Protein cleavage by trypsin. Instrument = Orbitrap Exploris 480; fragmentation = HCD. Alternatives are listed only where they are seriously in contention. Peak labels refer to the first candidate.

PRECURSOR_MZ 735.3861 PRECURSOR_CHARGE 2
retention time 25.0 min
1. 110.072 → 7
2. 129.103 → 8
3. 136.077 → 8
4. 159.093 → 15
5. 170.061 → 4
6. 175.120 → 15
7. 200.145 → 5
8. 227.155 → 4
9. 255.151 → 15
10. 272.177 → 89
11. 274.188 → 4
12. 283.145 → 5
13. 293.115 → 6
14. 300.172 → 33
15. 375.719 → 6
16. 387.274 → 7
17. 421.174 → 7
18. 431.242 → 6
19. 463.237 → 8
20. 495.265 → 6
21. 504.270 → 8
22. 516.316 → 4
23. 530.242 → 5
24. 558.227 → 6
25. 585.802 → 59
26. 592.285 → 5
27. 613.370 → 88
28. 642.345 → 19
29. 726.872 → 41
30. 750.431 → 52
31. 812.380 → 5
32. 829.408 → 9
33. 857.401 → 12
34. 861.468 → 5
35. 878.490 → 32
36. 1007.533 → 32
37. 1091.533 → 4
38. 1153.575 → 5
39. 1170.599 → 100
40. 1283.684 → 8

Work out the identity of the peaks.
- y1 +R, 175.120
- y2 +V, 274.188
- y3 +L, 387.274
- y4 +E, 516.316
- y5 +P, 613.370
- y6 +H, 750.431
- y6^2+, 375.719
- y7 +Q, 878.490
- y8 +E, 1007.533
- y8^2+, 504.270
- y9 +Y, 1170.599
- y9^2+, 585.802
- y10 +I, 1283.684
- y10^2+, 642.345
- b2 +WI, 300.172
- b3 +Y, 463.237
- b4 +E, 592.285
- b6 +QH, 857.401
- y7-NH3, 861.468
- y8-H2O^2+, 495.265
- y9-NH3, 1153.575
- a2, 272.177
- a6, 829.408
- precursor-NH3^2+, 726.872
- internal YE, 293.115
- internal YEQ, 421.174
- imm. H, 110.072
- imm. Y, 136.077
- imm. W, 159.093

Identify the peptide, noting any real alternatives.
WIYEQHPELVR - 99%

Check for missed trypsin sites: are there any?
No.

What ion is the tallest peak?
The ion y9 gives the peak at m/z 1170.599; it corresponds to the last 9 residues (YEQHPELVR), charge 1+.

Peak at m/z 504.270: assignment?
The ion y8^2+ gives the peak at m/z 504.270; it corresponds to the last 8 residues (EQHPELVR), charge 2+.

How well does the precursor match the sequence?
From the calculated m/z, 735.3804, an error of +7.7 ppm follows.